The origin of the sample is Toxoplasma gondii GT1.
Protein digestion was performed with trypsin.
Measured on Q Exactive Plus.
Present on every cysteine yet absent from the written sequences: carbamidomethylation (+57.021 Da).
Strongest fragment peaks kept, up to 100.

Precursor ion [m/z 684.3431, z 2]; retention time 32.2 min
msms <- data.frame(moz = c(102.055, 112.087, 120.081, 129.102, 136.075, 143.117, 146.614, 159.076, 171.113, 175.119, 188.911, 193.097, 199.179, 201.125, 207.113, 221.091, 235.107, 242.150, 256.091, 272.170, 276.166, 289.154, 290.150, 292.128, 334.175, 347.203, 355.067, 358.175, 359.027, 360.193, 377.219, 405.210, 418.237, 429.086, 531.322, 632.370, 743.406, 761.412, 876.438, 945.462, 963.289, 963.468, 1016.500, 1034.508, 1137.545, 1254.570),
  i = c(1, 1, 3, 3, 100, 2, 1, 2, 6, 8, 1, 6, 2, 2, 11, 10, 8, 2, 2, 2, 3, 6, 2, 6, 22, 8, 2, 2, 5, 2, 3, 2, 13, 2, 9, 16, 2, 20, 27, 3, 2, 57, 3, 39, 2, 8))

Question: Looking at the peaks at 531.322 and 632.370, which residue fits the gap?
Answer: The distance between the peaks is 101.048, which fits the residue mass of threonine (T), 101.048.

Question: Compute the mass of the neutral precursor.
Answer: 1366.672 Da. Working: subtract the proton mass 1.00728 from the m/z, then multiply by 2.

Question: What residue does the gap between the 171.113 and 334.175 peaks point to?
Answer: Subtraction gives 163.062, which matches the residue mass of tyrosine (Y) (163.063).

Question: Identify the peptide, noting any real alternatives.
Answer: {"LGYASDETIAATR": 0.99}

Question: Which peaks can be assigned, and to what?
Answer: imm. E at 102.055, imm. R-NH3 at 112.087, imm. Y at 136.075, a2 at 143.117, AS internal at 159.076, b2 at 171.113, y1 at 175.119, GY-CO internal at 193.097, YA-CO internal at 207.113, GY internal at 221.091, YA internal at 235.107, y2 at 276.166, GYA internal at 292.128, b3 at 334.175, y3 at 347.203, a4 at 377.219, b4 at 405.210, y4 at 418.237, y5 at 531.322, y6 at 632.370, y7-H2O at 743.406, y7 at 761.412, y8 at 876.438, y9-H2O at 945.462, y9 at 963.468, y10-H2O at 1016.500, y10 at 1034.508

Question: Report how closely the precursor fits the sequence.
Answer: The deviation from the calculated m/z of 684.3437 is -0.9 ppm.

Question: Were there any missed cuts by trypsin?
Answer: None.

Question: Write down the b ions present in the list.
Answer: b2, b3 and b4.